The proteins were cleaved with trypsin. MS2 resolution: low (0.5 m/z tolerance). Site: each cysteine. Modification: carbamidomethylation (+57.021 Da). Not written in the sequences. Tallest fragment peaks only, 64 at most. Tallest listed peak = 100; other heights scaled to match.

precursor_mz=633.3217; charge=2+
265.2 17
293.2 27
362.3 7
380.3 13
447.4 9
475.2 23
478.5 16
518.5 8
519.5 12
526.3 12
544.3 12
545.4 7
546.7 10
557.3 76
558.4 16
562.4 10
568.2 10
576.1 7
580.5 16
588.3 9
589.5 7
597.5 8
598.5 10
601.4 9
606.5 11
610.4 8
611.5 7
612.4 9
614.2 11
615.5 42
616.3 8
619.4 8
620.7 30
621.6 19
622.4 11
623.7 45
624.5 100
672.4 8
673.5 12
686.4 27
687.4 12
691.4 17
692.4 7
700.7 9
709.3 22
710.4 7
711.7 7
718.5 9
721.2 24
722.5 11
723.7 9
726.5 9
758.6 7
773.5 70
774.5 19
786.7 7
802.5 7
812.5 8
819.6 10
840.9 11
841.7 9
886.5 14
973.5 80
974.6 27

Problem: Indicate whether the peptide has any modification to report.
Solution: Negative.

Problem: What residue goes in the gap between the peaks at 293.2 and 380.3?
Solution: Measured gap 87.1 versus residue mass 87.0: a match to serine (S).

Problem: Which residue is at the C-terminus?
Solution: That is arginine (R).

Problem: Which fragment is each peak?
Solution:
557.3 → y5
686.4 → y6
773.5 → y7
886.5 → y8
973.5 → y9
293.2 → b2
380.3 → b3
580.5 → b5
709.3 → b6
362.3 → b3-H2O
475.2 → b4-H2O
562.4 → b5-H2O
691.4 → b6-H2O
265.2 → a2
624.5 → precursor-H2O^2
558.4 → y5 iso1
687.4 → y6 iso1
710.4 → b6 iso1
774.5 → y7 iso1
974.6 → y9 iso1

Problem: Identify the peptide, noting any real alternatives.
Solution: YESLSEPATIR, secure, 99%

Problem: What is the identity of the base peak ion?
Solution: Peak m/z 624.5 -> precursor-H2O^2: the whole peptide after loss of water.

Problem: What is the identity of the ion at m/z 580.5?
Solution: It is b5 at m/z 580.5: the first 5 residues (YESLS), charge 1+.